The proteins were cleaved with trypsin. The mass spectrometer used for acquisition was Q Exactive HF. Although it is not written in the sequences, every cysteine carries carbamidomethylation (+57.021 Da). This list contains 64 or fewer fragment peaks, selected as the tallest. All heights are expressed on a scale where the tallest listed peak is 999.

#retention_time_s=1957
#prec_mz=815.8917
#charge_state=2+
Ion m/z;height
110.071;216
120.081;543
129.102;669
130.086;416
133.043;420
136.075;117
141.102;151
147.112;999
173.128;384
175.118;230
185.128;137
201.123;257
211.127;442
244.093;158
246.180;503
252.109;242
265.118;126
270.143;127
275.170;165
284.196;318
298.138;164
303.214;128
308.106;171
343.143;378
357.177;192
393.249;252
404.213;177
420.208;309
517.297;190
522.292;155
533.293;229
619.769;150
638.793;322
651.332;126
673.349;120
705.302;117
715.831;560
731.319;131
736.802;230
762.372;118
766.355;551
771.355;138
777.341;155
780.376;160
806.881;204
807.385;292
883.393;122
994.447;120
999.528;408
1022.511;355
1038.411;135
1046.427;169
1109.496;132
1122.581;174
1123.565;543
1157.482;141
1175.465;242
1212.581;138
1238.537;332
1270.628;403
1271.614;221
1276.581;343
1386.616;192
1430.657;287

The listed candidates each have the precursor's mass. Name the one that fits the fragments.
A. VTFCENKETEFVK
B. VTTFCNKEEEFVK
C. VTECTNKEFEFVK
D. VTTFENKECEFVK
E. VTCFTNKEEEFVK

E.

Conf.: 0.99
Ion assignments:
mz,ion
120.081,imm F
129.102,y_1-H2O
130.086,y_1-NH3
133.043,imm C(cam)
147.112,y_1
173.128,a_2
201.123,b_2
246.180,y_2
308.106,internal CF
343.143,b_3-H2O
393.249,y_3
522.292,y_4
619.769,b_10++
651.332,y_5
705.302,b_6-H2O
715.831,y_11++
762.372,y_6-H2O
766.355,y_12++
780.376,y_6
806.881,precursor-H2O++
807.385,precursor-NH3++
1022.511,y_8
1109.496,b_9
1123.565,y_9
1238.537,b_10
1270.628,y_10
1430.657,y_11